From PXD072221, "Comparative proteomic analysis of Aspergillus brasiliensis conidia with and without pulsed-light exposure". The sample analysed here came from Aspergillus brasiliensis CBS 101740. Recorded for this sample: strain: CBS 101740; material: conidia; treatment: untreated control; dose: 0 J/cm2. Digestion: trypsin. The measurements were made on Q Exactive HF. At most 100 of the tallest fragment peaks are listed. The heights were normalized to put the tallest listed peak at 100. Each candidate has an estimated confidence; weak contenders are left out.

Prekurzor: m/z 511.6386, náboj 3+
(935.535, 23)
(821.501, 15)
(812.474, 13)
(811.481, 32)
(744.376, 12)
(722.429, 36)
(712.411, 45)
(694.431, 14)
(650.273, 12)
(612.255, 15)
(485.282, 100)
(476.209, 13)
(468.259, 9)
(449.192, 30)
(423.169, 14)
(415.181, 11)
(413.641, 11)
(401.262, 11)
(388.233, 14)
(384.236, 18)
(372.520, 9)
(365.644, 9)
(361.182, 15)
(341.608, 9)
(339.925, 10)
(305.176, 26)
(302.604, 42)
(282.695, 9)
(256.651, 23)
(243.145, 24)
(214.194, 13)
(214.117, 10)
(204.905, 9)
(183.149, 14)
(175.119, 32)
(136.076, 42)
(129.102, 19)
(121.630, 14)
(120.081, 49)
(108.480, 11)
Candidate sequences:
#1 RAGVQPLVNLPGVGR	confident
PTMs: none; Chemical formula: C67H117N23O18; Matched intensity: 50%; Bond coverage: 9 of 14; Precursor neutral mass: 1531.894 Da
Ions assigned: 175.12 = y1, 388.23 = y4, 485.28 = y5, 243.15 = y5 2+, 712.41 = y7, 811.48 = y8, 384.24 = b4, 256.65 = b5 2+, 305.18 = b6 2+, 722.43 = b7, 821.50 = b8, 935.54 = b9, 468.26 = y5-NH3, 694.43 = a7, 214.12 = VN internal